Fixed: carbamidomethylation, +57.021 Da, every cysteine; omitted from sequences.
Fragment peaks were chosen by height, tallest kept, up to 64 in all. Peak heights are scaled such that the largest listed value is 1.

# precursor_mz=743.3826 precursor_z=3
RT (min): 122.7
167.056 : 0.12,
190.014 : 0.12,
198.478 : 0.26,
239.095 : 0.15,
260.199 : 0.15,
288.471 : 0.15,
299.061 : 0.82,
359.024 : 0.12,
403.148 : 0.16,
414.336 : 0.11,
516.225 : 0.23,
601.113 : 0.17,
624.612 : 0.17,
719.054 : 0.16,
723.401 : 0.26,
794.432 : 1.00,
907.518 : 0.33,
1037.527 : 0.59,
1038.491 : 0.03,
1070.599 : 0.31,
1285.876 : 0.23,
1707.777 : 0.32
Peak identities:
- y2, 260.199
- y6, 723.401
- y7, 794.432
- y8, 907.518
- y9, 1070.599
- b4, 403.148
- b5, 516.225
Candidate peptides:
- SDAEILADITEYLATQYALK [fairly confident, 90%]
Modified residues: none; Chemical formula: C100H158N22O35; Theoretical neutral mass: 2227.1260 Da; Precursor mass error: -0.0 ppm; Backbone bonds with an ion: 7 of 19; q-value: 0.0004; Protein: G domain-containing protein (SMACR_05289, A0A8S8ZJY5); Protein's organism: Sordaria macrospora; Order taken from the database: S1-E4, L6-E11, T15-A18, L19-K20

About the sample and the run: Source organism: Sordaria macrospora. Experimental condition: strain: R19027 (wild type); genotype: wild type; genome: PRJNA391581; material: mycelium; time: 7 days; medium: BMM liquid medium; method: trypsin digestion, pH 8. Protein cleavage by trypsin.